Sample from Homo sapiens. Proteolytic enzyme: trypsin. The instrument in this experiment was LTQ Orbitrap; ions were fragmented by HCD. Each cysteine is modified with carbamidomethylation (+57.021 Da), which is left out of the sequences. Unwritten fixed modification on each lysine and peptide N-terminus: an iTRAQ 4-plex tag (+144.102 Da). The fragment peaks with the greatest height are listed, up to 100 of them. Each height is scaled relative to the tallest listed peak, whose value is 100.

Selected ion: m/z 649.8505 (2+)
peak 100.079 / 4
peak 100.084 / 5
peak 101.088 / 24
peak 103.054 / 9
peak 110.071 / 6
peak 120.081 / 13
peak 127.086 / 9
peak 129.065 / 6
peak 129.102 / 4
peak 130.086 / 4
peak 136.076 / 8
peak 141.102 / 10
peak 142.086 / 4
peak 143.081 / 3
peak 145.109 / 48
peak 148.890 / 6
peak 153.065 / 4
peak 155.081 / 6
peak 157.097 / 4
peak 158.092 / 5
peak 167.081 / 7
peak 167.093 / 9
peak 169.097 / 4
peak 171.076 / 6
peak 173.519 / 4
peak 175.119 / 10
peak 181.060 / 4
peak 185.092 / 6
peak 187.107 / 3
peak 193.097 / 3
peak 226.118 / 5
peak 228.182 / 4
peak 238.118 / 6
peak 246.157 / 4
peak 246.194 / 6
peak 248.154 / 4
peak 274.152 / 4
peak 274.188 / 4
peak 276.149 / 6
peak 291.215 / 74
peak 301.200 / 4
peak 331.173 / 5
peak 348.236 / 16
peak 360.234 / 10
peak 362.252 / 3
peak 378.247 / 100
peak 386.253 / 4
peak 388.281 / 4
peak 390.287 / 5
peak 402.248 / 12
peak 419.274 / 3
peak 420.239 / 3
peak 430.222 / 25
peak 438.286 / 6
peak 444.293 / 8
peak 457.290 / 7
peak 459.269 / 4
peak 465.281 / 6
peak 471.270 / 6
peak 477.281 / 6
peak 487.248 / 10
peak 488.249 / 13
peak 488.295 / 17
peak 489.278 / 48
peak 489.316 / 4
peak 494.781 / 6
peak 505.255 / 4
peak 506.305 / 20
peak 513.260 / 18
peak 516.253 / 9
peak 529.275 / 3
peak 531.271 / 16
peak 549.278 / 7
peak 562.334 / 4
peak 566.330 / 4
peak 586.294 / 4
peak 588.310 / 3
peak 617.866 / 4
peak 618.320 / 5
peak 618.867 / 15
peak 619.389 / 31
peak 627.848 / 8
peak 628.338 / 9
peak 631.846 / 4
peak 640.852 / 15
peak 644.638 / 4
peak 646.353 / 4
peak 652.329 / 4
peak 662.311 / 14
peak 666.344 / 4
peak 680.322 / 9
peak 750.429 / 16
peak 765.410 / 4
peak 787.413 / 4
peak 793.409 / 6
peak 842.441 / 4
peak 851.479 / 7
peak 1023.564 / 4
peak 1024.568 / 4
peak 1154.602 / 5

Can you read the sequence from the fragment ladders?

The precursor's neutral mass is 1297.686 Da, given m/z 649.8505 and charge 2+.

The y-ion series, read from the C-terminus, with a start of 19.018 (water plus a proton):
y1 291.215: +272.197 = K(+144.10)
y2 378.247: +87.032 = S
y3 506.305: +128.058 = Q
y4 619.389: +113.084 = L/I
y5 750.429: +131.040 = M
y6 851.479: +101.050 = T
y8 1023.564: +172.085 = possibly A + T
What is left from the last y ion to MH+: 275.13 = M with the terminal +144.10

b series | from N-terminus | start H+ (1.007):
b1 276.149: +275.142 = M with the terminal +144.10
b? 549.278: +273.129 = possibly C(+57.02) + L/I, or S + W
b? 680.322: +131.044 = M
b? 793.409: +113.087 = L/I
The last b ion falls 487.27 short of MH+ minus water, which corresponds to unidentified residues

Sequence with mass gaps: M[gap 172.085]TMLQSK. L stands for leucine or isoleucine, which have the same mass.

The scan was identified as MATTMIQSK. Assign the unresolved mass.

- AT: calculated 172.085, observed 172.085
Whole peptide: calculated 1297.698 Da, measured 1297.686.

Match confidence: 99%
Assignments: 291.215 y1 | 378.247 y2 | 506.305 y3 | 619.389 y4 | 750.429 y5 | 851.479 y6 | 1023.564 y8 | 276.149 b1 | 549.278 b4 | 680.322 b5 | 793.409 b6 | 274.188 y1-NH3 | 360.234 y2-H2O | 488.295 y3-H2O | 489.278 y3-NH3 | 430.222 b3-H2O | 531.271 b4-H2O | 662.311 b5-H2O | 248.154 a1 | 420.239 a3 | 652.329 a5 | 765.410 a6 | 640.852 parent-H2O^2+ | 145.109 whole tag | 1024.568 y8 M+1